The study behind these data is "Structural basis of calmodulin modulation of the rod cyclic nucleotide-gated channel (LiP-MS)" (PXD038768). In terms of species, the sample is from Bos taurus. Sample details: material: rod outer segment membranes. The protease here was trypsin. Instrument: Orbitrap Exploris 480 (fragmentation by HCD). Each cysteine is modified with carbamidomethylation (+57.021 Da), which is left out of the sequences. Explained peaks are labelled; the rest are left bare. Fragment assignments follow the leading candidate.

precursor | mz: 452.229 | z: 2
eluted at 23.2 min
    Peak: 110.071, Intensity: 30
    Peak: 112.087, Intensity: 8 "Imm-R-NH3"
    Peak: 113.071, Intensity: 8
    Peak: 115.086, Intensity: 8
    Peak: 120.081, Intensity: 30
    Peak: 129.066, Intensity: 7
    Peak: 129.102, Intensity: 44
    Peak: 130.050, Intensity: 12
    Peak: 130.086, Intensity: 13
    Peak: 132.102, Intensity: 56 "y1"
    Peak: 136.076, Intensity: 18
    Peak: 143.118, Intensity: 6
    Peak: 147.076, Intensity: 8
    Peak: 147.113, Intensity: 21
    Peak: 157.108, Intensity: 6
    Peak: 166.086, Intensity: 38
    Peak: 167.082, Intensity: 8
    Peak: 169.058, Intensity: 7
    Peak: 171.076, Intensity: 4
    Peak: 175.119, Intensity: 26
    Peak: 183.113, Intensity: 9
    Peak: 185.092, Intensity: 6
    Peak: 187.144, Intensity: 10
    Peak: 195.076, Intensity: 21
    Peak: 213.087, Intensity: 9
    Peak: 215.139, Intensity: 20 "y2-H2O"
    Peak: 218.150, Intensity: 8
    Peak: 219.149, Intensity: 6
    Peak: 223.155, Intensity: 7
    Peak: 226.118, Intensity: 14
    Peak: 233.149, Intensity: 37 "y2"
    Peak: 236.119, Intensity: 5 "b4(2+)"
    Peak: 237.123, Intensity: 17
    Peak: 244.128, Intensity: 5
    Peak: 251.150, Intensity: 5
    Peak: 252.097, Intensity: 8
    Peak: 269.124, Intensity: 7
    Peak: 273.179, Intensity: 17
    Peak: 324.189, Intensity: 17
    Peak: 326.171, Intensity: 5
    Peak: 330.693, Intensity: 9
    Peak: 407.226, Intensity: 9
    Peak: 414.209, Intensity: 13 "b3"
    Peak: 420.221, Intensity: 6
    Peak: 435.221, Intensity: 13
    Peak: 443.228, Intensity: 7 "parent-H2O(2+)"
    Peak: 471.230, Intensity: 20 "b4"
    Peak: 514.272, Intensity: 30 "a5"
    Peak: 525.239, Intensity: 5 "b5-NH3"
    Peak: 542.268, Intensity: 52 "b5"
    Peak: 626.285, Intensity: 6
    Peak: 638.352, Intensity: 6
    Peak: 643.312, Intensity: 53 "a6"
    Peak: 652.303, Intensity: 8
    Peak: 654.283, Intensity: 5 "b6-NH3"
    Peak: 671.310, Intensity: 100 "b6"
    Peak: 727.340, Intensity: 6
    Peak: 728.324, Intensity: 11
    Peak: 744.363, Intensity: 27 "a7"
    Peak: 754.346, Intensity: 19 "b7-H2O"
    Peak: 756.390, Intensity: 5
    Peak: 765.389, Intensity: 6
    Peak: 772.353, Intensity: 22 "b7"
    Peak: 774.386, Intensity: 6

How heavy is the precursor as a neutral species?
M = (m/z − 1.00728) × 2 = 902.443 Da.

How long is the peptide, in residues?
Its length is 8 residues.

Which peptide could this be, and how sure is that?
RQEGAETL, probability 98%

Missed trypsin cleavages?
The chain stayed uncut after R1, which makes 1.

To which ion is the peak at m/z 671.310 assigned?
Ion: b6. m/z: 671.310. Corresponds to the first 6 residues (RQEGAE), charge 1+.